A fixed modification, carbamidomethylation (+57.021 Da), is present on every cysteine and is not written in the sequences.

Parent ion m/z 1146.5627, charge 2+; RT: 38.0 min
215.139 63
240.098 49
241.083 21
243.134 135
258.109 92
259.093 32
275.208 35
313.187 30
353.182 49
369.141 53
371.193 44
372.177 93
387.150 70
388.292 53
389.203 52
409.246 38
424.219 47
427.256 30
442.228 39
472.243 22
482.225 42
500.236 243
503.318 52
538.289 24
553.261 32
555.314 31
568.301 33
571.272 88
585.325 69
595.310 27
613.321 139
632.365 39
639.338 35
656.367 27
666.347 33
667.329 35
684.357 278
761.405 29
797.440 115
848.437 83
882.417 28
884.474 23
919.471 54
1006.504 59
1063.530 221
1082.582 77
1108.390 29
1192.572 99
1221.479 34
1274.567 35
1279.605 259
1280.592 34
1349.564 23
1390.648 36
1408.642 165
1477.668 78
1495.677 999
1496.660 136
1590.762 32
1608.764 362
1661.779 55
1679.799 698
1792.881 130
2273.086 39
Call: LEEQIAISESEGSASEEDLKK (99%)
Modifications: none
Molecular formula: C95H158N24O41
Mass error: +4.0 ppm
Matched intensity: 86%
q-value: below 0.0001
Protein: Tubulin-specific chaperone A (SMACR_04584, A0A8S9A5S3)
Location: 85-105
Protein's organism: Sordaria macrospora
Measured neutral mass: 2291.111 Da
Residues the ladder does not order: L1-E2
Fragment matches:
275.208	y2
388.292	y3
503.318	y4
632.365	y5
761.405	y6
848.437	y7
919.471	y8
1006.504	y9
1063.530	y10
1192.572	y11
1279.605	y12
1408.642	y13
1495.677	y14
1608.764	y15
1679.799	y16
1792.881	y17
243.134	b2
372.177	b3
500.236	b4
613.321	b5
684.357	b6
797.440	b7
884.474	b8
1477.668	y14-18
1590.762	y15-18
1661.779	y16-18
482.225	b4-18
595.310	b5-18
666.347	b6-18
667.329	b6-17
215.139	a2
472.243	a4
585.325	a5
656.367	a6
240.098	internal-EQ-18
241.083	internal-EE-18
258.109	internal-EQ
259.093	internal-EE
313.187	internal-QIA
353.182	internal-EQI-18
369.141	internal-EEQ-18
371.193	internal-EQI
387.150	internal-EEQ
442.228	internal-EQIA

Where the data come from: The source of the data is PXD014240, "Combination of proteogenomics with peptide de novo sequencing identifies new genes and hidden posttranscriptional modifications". The sample comes from Sordaria macrospora. Recorded for this sample: strain: R19027 (wild type); genotype: wild type; genome: PRJNA391581; material: mycelium; time: 7 days; medium: BMM liquid medium; method: trypsin digestion, pH 8. The digesting enzyme was trypsin.